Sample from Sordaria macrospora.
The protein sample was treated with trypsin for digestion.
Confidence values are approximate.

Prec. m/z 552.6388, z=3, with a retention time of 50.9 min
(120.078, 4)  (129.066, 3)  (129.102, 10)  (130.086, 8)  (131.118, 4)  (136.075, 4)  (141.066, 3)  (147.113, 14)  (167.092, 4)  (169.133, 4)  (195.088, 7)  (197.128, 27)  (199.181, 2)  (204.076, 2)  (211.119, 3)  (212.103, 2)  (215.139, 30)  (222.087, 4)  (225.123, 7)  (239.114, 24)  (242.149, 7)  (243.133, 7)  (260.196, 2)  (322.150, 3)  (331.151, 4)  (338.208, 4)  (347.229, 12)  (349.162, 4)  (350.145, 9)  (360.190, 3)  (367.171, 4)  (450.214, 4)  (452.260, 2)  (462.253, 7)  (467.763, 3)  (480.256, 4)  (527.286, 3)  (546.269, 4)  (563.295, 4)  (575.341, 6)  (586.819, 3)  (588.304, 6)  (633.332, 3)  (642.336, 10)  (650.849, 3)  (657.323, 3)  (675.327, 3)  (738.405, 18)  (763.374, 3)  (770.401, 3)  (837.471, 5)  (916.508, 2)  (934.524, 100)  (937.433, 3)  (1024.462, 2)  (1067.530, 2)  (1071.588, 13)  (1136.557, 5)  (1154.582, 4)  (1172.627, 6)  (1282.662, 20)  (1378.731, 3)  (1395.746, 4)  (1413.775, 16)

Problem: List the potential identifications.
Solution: ELLQTHPVYLDSIK - confident

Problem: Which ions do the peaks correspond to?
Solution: 147.113 = y(1), 260.196 = y(2), 347.229 = y(3), 462.253 = y(4), 575.341 = y(5), 738.405 = y(6), 837.471 = y(7), 934.524 = y(8), 467.763 = y(8)^2, 1071.588 = y(9), 1172.627 = y(10), 586.819 = y(10)^2, 650.849 = y(11)^2, 1413.775 = y(12), 243.133 = b(2), 129.102 = y(1)-18, 130.086 = y(1)-17, 916.508 = y(8)-18, 527.286 = y(9)-18^2, 642.336 = y(11)-17^2, 225.123 = b(2)-18, 338.208 = b(3)-18, 215.139 = a(2), 169.133 = internal-PV-28, 197.128 = internal-PV, 211.119 = internal-TH-28, 239.114 = internal-TH, 242.149 = internal-LQ, 349.162 = internal-QTH-18, 360.190 = internal-PVY, 367.171 = internal-QTH, 480.256 = internal-LQTH, 588.304 = internal-PVYLD, 136.075 = immonium Y

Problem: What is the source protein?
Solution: Polyketide synthase protein (SMACR_07685, A0A8S8ZY07), residues 579 to 592.

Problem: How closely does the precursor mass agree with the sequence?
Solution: Calculated m/z: 552.6383; error: +0.9 ppm.